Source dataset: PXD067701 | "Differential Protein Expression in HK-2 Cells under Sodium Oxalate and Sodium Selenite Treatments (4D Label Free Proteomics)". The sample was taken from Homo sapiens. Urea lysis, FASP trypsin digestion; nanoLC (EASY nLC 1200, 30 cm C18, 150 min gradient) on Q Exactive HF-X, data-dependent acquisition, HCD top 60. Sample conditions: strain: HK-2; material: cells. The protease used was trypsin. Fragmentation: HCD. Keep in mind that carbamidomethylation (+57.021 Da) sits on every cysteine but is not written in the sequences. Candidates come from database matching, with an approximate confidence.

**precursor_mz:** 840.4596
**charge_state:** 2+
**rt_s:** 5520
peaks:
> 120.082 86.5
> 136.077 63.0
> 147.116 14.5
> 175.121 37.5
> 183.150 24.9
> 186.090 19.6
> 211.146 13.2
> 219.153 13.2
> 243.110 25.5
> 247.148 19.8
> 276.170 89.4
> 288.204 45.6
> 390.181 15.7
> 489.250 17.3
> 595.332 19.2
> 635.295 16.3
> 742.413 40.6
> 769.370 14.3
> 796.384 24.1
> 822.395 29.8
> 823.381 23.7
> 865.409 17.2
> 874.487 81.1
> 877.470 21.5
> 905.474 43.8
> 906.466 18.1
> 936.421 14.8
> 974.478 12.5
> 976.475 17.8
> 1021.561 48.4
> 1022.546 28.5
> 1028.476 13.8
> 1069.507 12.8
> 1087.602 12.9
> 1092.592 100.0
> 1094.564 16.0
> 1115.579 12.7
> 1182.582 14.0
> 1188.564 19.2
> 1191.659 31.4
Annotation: 175.121 y1 +R, 874.487 y7, 1021.561 y8 +F, 1092.592 y9 +A, 1191.659 y10 +V, 247.148 b2 +VF, 489.250 b4 +NQ, 219.153 a2, 183.150 internal-PL-CO, 211.146 internal-PL, 243.110 internal-NQ, 390.181 internal-FNQ, 120.082 immonium F, 136.077 immonium Y
Proposed sequence: VFNQVAFPLQYTPR
How sure: 0.90
Mods: none | Calculated monoisotopic mass: 1678.8831 Da | Precursor error: +12.8 ppm | Explained intensity: 49% | Organism: Homo sapiens | Measured neutral mass: 1678.905 Da | Order not shown by the fragments: V1-F2, N3-Q4, P8-P13